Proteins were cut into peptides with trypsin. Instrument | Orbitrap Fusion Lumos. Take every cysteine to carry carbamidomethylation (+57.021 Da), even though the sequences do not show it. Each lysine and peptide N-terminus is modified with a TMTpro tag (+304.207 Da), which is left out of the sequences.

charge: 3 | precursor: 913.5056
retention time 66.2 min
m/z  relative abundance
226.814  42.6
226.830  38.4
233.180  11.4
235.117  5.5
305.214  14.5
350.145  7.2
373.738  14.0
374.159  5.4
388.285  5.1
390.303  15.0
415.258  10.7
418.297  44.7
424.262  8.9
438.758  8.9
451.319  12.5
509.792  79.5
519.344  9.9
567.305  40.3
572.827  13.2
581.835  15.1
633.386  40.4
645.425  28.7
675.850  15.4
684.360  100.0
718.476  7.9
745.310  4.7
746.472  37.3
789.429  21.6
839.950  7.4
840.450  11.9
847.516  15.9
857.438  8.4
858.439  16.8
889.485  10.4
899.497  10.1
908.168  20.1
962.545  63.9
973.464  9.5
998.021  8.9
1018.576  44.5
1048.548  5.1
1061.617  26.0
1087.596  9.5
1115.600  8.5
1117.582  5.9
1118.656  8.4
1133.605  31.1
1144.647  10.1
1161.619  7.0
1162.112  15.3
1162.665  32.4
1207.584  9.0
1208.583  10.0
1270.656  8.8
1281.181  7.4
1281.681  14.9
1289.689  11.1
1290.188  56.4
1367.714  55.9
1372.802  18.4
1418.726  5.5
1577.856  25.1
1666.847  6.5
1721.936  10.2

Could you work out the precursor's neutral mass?
First m/z − 1.00728, then × 3: 2737.495 Da.

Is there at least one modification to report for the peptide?
No, there is none to report.

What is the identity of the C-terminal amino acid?
K = lysine.

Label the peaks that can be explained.
509.792 y6++; 962.545 b6+; 418.297 b1+; 1018.576 y6+; 633.386 b3+; 746.472 b4+; 1162.665 b8+; 645.425 y3+; 1061.617 b7+; 1372.802 b10+; 847.516 b5+; 390.303 a1+; 305.214 intact tag; 451.319 y1+; 889.485 b14++; 1144.647 b8-H2O+; 519.344 b2+; 1115.600 y7-NH3+; 718.476 a4+; 374.159 int(GCR)

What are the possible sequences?
ITNITDVTPIPHNGCRPPK
Confidence: 90%